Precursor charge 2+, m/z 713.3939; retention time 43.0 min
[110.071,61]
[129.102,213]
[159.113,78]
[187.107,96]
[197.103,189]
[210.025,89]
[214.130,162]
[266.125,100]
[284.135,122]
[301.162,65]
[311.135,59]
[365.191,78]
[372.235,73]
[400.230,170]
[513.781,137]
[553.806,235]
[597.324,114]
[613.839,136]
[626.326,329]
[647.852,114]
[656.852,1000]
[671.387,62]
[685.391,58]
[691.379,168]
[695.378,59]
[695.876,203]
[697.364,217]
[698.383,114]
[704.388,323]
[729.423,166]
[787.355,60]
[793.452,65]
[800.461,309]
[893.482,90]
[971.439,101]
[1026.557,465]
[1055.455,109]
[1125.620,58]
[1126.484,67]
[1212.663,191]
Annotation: 729.423 y_7 | 800.461 y_8 | 1026.557 y_10 | 513.781 y_10(2+) | 1125.620 y_11 | 1212.663 y_12 | 214.130 b_2 | 301.162 b_3 | 400.230 b_4 | 626.326 b_6 | 697.364 b_7 | 893.482 b_9 | 553.806 b_11(2+) | 597.324 b_12(2+) | 647.852 b_13(2+) | 197.103 b_2-NH3 | 284.135 b_3-NH3 | 372.235 a_4 | 704.388 p-H2O(2+) | 159.113 internal SV-CO | 187.107 internal SV
Candidates: {"GRSVPEAPVGRSTL": "99%"}
Mods: none | Chemical formula: C60H104N20O20 | Backbone bonds with an ion: 9 of 13 | Protein: Immunoglobulin superfamily member 8 (IGSF8, Q969P0) | Residues: 203-216 | Taxon: Homo sapiens

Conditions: Organism(s): Homo sapiens. Experimental condition: material: prefrontal cortex, sarkosyl-insoluble filament extract; clinical group: FTLD-TDP type C; extract: sarkosyl-insoluble, chymotrypsin digest; fraction: 3. Proteins were digested with chymotrypsin. Fragmentation was carried out by HCD, with Q Exactive Plus as the instrument.